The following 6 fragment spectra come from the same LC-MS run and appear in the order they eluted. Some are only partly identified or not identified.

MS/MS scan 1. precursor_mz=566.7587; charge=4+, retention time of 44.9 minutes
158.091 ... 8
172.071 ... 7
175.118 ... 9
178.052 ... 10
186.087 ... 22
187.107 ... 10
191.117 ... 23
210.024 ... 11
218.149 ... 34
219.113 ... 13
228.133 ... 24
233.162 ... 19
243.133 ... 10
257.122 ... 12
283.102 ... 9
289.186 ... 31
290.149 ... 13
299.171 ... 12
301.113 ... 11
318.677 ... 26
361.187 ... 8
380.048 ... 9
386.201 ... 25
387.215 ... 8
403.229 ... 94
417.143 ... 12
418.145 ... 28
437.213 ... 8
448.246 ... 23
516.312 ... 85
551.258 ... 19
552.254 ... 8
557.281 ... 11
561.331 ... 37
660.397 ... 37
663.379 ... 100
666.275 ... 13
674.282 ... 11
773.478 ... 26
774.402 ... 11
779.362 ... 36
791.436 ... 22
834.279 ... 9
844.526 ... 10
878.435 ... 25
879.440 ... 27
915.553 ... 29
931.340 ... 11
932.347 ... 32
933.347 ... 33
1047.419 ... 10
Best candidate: none found

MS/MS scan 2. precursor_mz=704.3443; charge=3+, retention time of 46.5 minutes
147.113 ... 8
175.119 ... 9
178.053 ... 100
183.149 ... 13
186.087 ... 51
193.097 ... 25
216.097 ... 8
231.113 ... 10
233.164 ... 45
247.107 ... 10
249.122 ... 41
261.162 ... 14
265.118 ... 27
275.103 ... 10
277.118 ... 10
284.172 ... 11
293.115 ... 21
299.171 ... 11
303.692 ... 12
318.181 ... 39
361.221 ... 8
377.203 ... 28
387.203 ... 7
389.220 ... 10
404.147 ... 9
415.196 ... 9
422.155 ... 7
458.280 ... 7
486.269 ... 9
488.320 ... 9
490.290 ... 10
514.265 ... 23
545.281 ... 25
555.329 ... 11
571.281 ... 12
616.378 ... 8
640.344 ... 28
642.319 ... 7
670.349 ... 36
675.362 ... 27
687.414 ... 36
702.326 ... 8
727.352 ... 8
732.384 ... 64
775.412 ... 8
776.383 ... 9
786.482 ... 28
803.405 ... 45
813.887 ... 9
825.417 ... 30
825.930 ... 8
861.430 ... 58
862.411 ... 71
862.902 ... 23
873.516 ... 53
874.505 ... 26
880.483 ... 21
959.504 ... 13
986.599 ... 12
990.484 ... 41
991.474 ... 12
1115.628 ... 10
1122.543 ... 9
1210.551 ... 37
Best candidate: not identified
Part of the spectrum fits: LFGAPPGYVGYEEGGQLTEK, 3+, precursor 704.68. Ions: y1 147.113, b2 261.162, b3 318.181, y3 377.203, b4 389.220, b5 486.269, y4 490.290, b7 640.344, y7 732.384, b8 803.405, y8 861.430, b10 959.504, y11 1210.551

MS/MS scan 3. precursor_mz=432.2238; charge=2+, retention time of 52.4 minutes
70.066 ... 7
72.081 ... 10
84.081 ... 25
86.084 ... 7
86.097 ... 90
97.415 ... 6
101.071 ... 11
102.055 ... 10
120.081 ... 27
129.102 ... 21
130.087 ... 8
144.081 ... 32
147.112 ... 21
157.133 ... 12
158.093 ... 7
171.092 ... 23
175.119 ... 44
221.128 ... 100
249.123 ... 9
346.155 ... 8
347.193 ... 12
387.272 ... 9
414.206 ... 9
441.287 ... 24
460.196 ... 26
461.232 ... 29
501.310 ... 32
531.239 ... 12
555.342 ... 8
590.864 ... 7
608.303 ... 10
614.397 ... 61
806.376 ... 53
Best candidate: no confident match

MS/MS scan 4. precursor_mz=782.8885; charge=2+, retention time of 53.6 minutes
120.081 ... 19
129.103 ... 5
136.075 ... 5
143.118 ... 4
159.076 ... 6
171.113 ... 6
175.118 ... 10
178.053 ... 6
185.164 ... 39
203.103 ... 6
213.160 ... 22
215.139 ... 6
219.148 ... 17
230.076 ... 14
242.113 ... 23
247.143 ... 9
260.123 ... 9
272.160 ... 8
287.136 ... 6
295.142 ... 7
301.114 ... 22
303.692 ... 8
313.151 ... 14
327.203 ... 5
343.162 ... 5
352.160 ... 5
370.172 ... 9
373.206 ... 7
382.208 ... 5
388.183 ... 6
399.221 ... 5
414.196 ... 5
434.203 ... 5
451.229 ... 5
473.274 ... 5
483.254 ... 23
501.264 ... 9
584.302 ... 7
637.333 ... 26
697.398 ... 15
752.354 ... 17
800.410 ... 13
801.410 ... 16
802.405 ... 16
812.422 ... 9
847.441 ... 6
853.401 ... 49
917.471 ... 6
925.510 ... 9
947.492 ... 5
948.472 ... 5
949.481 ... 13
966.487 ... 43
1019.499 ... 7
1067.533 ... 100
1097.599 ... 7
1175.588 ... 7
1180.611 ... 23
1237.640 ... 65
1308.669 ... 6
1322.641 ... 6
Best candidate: unassigned

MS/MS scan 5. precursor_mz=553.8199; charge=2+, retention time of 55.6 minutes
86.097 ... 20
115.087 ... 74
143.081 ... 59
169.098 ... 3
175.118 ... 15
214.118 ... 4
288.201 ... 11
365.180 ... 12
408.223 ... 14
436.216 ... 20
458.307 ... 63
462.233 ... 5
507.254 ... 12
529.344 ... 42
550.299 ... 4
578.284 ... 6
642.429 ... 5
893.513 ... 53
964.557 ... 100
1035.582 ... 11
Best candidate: TAKYNQLIR
Conf.: weak
Interpreted peaks:
- 86.097: imm. L/I
- 175.118: y1
- 288.201: y2
- 529.344: y4
- 550.299: a5
- 578.284: b5

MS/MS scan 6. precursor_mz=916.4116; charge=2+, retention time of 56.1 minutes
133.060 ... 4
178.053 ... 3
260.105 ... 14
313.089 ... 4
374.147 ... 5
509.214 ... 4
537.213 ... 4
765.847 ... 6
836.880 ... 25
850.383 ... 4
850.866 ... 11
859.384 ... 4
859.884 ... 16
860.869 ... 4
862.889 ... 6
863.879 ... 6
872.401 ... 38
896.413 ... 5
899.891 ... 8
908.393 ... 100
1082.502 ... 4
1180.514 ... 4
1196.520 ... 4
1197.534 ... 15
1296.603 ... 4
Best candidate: no peptide assigned

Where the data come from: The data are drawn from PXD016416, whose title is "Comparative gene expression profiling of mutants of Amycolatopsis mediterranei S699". Sample: Amycolatopsis mediterranei S699. The sample: material: cells. Proteins were subjected to digestion with trypsin. Instrument | Q Exactive.